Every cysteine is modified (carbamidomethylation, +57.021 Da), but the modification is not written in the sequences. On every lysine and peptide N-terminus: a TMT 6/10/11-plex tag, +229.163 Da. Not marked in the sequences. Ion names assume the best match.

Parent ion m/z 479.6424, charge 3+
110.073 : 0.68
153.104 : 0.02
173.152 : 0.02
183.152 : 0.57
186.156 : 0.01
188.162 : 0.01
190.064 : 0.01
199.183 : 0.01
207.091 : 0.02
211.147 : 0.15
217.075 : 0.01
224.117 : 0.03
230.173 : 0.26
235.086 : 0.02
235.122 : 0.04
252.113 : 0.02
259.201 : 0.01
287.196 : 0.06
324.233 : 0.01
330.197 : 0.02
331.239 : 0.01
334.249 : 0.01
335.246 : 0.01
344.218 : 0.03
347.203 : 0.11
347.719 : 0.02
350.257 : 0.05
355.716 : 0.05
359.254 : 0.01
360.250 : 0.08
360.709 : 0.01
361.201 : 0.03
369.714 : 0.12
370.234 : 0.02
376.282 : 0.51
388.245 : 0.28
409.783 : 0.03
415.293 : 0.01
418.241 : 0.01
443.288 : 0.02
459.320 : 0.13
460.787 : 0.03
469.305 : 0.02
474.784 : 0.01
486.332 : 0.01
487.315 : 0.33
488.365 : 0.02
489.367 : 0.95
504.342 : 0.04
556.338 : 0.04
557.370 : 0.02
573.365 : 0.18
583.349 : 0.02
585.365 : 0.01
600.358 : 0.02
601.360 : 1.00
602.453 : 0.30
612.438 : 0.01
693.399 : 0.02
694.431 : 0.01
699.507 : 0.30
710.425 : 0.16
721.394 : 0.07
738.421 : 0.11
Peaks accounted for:
y1: 376.282
y2: 489.367
y3: 602.453
y4: 699.507
y4++: 350.257
b1: 287.196
b2: 388.245
b3: 487.315
b4: 601.360
b5: 738.421
b5++: 369.714
b6++: 418.241
b7++: 474.784
y1-NH3: 359.254
b2-H2O: 370.234
b3-H2O: 469.305
b4-H2O: 583.349
b5-NH3: 721.394
b5-H2O++: 360.709
b5-NH3++: 361.201
a1: 259.201
a2: 360.250
a3: 459.320
a4: 573.365
a5: 710.425
int(PI-CO): 183.152
int(PI): 211.147
int(NH-CO): 224.117
int(HP): 235.122
int(NH): 252.113
int(PIL): 324.233
imm H: 110.073
tag ion: 230.173
Putative peptide: GTVNHPILK
Confidence in the match: 99%
Other possibilities: -
Modifications: only the fixed ones | Elemental formula: C60[13C]8H115N15[15N]2O16 | Backbone bonds with an ion: 8 of 8 | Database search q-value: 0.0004 | Protein: Nitrogen regulatory protein P-II (Dhaf_1144, B8G0Y8) | Protein's organism: Desulfitobacterium hafniense | Precursor neutral mass: 1435.905 Da

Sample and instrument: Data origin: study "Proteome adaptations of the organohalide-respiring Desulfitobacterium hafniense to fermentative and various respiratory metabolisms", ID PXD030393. Biological source: Desulfitobacterium hafniense DCB-2. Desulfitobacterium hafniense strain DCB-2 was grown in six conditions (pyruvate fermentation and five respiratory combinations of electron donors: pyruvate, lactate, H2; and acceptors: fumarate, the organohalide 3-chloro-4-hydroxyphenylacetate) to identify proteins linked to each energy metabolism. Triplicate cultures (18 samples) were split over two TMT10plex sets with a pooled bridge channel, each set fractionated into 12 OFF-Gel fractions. Recorded for this sample: strain: DCB-2; material: cells; extract: OFF-Gel peptide fraction; fraction: 12. Digestion: trypsin. The spectra come from Orbitrap Fusion Lumos, and fragmentation was by HCD.